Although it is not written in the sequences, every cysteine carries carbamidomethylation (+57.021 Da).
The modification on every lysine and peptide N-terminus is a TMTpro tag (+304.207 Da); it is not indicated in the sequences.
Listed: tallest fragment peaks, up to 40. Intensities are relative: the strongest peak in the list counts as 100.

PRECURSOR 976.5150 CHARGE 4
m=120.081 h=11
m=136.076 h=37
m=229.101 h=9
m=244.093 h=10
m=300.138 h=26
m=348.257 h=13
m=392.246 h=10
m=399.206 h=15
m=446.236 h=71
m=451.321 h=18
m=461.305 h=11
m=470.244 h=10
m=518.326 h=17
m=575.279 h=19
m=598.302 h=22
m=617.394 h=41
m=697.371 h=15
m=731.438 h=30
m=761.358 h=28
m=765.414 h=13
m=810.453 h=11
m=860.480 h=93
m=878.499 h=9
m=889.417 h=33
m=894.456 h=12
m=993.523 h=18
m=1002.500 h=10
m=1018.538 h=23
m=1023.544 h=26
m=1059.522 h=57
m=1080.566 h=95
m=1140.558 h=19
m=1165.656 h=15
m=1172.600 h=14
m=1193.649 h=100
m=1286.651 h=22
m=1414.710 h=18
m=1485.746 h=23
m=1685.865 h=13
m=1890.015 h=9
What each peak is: immonium Y 136.076, internal PM 229.101, internal NE 244.093, internal PMA 300.138, internal GLPM 399.206, y4 446.236, b2 461.305, internal PMAVA 470.244, b3 518.326, y5 575.279, internal PMAVAQ 598.302, b4 617.394, b5 731.438, y6 761.358, b6 860.480, y7 889.417, y8 1002.500, b7 1023.544, y9 1059.522, b8 1080.566, a9 1165.656, y10 1172.600, b9 1193.649, y11 1286.651, y12 1414.710, y13 1485.746, y15 1685.865, b16 1890.015
Ranked matches:
1. GVGVNEYGLPMAVAQVLSQSLAQNLGIQWEPSSR	99%
Formula: C166[13C]7H277N45[15N]2O53S
Theoretical neutral mass: 3902.0321 Da
Precursor mass error: -0.3 ppm
Intensity explained: 84%
Backbone bonds with an ion: 20 of 33
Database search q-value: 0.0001
Neutral mass: 3902.031 Da

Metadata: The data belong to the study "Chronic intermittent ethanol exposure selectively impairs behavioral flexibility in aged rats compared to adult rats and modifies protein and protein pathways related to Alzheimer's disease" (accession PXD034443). Taxon: Rattus norvegicus. The sample: material: hippocampus; time: aged (70 weeks old at start); tmt mix: ethanol gavage and water gavage rats; fraction: 3. The peptides result from digestion with trypsin. The peptides were measured on Q Exactive HF.